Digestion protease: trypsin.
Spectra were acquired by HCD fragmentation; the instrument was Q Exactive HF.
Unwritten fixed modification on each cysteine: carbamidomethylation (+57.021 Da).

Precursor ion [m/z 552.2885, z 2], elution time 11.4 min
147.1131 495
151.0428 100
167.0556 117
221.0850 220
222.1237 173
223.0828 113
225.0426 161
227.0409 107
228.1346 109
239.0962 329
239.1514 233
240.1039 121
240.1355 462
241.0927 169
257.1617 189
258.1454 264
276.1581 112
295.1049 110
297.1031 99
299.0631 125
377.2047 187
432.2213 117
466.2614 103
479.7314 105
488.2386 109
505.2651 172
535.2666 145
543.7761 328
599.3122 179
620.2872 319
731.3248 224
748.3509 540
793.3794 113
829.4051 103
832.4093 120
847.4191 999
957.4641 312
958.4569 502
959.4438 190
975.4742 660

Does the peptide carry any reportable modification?
No modifications to list.

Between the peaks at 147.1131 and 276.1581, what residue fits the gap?
The match is glutamate (E): gap 129.0450, residue mass 129.0426.

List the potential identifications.
1. KQVQDQTEK (confidence 0.99)

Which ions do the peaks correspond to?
[(847.4191, "y(7)"), (975.4742, "y(8)"), (748.3509, "y(6)"), (958.4569, "y(8)-NH3"), (147.1131, "y(1)"), (240.1355, "b(2)-NH3"), (543.7761, "prec-NH3 2+"), (620.2872, "y(5)"), (957.4641, "b(8)"), (258.1454, "y(2)-H2O"), (239.1514, "b(2)-H2O"), (731.3248, "y(6)-NH3"), (257.1617, "b(2)"), (377.2047, "y(3)"), (599.3122, "b(5)"), (505.2651, "y(4)"), (276.1581, "y(2)"), (228.1346, "int QV"), (488.2386, "y(8) 2+"), (479.7314, "y(8)-NH3 2+"), (829.4051, "y(7)-H2O")]